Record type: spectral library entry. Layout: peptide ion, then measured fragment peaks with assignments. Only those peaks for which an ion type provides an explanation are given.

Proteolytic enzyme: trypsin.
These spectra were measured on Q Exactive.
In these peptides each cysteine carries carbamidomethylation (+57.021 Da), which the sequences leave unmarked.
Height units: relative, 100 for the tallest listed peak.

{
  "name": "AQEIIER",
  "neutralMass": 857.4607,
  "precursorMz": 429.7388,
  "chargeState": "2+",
  "mzs": [101.071, 102.056, 112.087, 158.093, 175.120, 183.077, 200.104, 215.140, 243.134, 287.134, 304.163, 329.146, 400.221, 417.248, 530.332, 641.363, 659.374, 769.419, 770.407],
  "intensities": [9, 12, 9, 18, 100, 35, 32, 19, 23, 15, 15, 5, 7, 28, 43, 14, 83, 16, 34],
  "label": ["immonium Q", "immonium E", "immonium R-NH3", "y(1)-NH3", "y(1)", "b(2)-NH3", "b(2)", "int EI-CO", "int EI", "y(2)-NH3", "y(2)", "b(3)", "y(3)-NH3", "y(3)", "y(4)", "y(5)-H2O", "y(5)", "y(6)-H2O", "y(6)-NH3"]
}
Match confidence: 98%